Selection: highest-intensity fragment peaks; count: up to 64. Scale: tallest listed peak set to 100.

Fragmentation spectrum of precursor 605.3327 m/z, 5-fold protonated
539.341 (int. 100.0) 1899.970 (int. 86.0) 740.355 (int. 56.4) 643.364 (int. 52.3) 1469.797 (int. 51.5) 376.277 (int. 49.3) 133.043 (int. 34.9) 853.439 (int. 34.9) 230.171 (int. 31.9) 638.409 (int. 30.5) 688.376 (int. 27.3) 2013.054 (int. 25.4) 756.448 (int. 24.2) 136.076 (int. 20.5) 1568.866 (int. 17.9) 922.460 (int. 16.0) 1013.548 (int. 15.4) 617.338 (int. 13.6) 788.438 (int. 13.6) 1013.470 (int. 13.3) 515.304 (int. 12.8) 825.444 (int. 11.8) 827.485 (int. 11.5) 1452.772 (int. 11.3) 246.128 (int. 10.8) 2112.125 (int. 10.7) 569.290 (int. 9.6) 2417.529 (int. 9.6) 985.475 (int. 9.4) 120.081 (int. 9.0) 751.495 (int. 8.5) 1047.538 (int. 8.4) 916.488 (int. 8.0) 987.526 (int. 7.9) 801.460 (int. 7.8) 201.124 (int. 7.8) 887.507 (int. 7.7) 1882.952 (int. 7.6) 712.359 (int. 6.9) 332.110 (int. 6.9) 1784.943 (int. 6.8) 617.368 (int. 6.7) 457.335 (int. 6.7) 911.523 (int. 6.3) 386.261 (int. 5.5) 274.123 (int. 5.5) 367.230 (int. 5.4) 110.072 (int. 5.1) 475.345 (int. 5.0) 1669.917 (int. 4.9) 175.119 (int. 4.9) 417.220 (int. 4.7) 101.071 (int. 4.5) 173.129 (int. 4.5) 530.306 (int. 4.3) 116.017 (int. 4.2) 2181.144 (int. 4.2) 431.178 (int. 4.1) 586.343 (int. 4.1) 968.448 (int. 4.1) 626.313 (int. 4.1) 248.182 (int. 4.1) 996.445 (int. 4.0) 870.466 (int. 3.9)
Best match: (tmt)-HSDGNLC(cam)VK(tmt)VTDDLVC(cam)LVYK(tmt) 99%
Calculated mass: 3021.6236 Da
Matched intensity: 71%
Bond coverage: 17 of 19
Protein match: Signal recognition particle 9 kDa protein (SRP9, P49458)
Position in protein: 33-52
Measured neutral mass: 3021.627 Da
Marked peaks:
539.341 (int. 100.0)(y2) 1899.970 (int. 86.0)(b13) 740.355 (int. 56.4)(b5) 643.364 (int. 52.3)(unassigned) 1469.797 (int. 51.5)(b9) 376.277 (int. 49.3)(y1) 133.043 (int. 34.9)(Imm-C(cam)) 853.439 (int. 34.9)(b6) 230.171 (int. 31.9)(whole tag) 638.409 (int. 30.5)(y3) 688.376 (int. 27.3)(unassigned) 2013.054 (int. 25.4)(b14) 756.448 (int. 24.2)(unassigned) 136.076 (int. 20.5)(Imm-Y) 1568.866 (int. 17.9)(b10) 922.460 (int. 16.0)(unassigned) 1013.548 (int. 15.4)(unassigned) 617.338 (int. 13.6)(unassigned) 788.438 (int. 13.6)(unassigned) 1013.470 (int. 13.3)(b7) 515.304 (int. 12.8)(unassigned) 825.444 (int. 11.8)(a6) 827.485 (int. 11.5)(unassigned) 1452.772 (int. 11.3)(b9-NH3) 246.128 (int. 10.8)(int LC(cam)-CO) 2112.125 (int. 10.7)(b15) 569.290 (int. 9.6)(b3) 2417.529 (int. 9.6)(unassigned) 985.475 (int. 9.4)(a7) 120.081 (int. 9.0)(unassigned) 751.495 (int. 8.5)(y4) 1047.538 (int. 8.4)(unassigned) 916.488 (int. 8.0)(unassigned) 987.526 (int. 7.9)(unassigned) 801.460 (int. 7.8)(unassigned) 201.124 (int. 7.8)(int VT) 887.507 (int. 7.7)(unassigned) 1882.952 (int. 7.6)(b13-NH3) 712.359 (int. 6.9)(a5) 332.110 (int. 6.9)(int TDD) 1784.943 (int. 6.8)(b12) 617.368 (int. 6.7)(int C(cam)VK(tmt)) 457.335 (int. 6.7)(int VK(tmt)) 911.523 (int. 6.3)(y5) 386.261 (int. 5.5)(unassigned) 274.123 (int. 5.5)(int LC(cam)) 367.230 (int. 5.4)(b1) 110.072 (int. 5.1)(Imm-H) 475.345 (int. 5.0)(unassigned) 1669.917 (int. 4.9)(b11) 175.119 (int. 4.9)(unassigned) 417.220 (int. 4.7)(unassigned) 101.071 (int. 4.5)(unassigned) 173.129 (int. 4.5)(int VT-CO) 530.306 (int. 4.3)(unassigned) 116.017 (int. 4.2)(unassigned) 2181.144 (int. 4.2)(unassigned) 431.178 (int. 4.1)(int VTDD) 586.343 (int. 4.1)(unassigned) 968.448 (int. 4.1)(unassigned) 626.313 (int. 4.1)(b4) 248.182 (int. 4.1)(unassigned) 996.445 (int. 4.0)(b7-NH3) 870.466 (int. 3.9)(unassigned)

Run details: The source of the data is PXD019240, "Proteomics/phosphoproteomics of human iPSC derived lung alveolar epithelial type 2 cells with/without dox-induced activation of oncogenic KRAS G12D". In terms of species, the sample is from Homo sapiens. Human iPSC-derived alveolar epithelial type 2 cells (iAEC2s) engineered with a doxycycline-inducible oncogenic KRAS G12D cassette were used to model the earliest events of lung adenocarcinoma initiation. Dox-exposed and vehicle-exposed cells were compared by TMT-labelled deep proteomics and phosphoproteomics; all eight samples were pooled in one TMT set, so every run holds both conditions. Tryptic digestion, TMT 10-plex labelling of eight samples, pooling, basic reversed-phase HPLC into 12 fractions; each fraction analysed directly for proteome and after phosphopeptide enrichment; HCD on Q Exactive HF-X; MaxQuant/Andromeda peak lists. Recorded for this sample: strain: iPSC line with NKX2-1 GFP and SFTPC tdTomato reporters; material: iPSC-derived alveolar epithelial type 2 cells; genotype: doxycycline-inducible KRAS G12D in AAVS1; extract: whole proteome; tmt mix: doxycycline vs vehicle. Proteins were subjected to digestion with trypsin. Spectra were acquired on Q Exactive HF-X. Fragment peaks have been charge-reduced to 1+ wherever their charge could be determined.